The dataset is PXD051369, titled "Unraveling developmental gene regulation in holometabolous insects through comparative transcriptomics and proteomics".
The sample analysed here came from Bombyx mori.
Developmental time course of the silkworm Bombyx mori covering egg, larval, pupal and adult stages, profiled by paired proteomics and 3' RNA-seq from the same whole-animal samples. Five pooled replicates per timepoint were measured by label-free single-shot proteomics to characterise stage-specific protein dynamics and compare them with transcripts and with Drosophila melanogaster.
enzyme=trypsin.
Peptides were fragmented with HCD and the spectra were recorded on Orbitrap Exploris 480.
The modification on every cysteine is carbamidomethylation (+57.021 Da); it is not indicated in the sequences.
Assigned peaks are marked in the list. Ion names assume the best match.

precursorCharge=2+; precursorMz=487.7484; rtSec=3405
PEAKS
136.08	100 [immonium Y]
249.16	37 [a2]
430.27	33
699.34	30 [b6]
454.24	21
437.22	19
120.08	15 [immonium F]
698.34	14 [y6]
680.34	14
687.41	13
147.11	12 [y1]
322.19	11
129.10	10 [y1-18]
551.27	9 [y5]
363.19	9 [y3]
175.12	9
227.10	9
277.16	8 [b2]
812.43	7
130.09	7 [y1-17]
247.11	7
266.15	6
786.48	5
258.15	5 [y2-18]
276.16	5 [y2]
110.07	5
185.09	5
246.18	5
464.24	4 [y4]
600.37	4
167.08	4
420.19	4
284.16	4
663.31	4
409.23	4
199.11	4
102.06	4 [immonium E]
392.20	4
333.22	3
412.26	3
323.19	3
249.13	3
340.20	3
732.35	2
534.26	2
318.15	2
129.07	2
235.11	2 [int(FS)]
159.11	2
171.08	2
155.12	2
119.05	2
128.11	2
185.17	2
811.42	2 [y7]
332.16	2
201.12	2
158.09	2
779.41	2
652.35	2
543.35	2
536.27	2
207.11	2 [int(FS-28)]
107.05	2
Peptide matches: {"YLFSTSEK": "very strong, 99%"}
Modifications: none | Monoisotopic mass: 973.4757 Da | Protein: Heparanase (A0A8R1WL61) | Organism: Bombyx mori | Residues the ladder does not order: none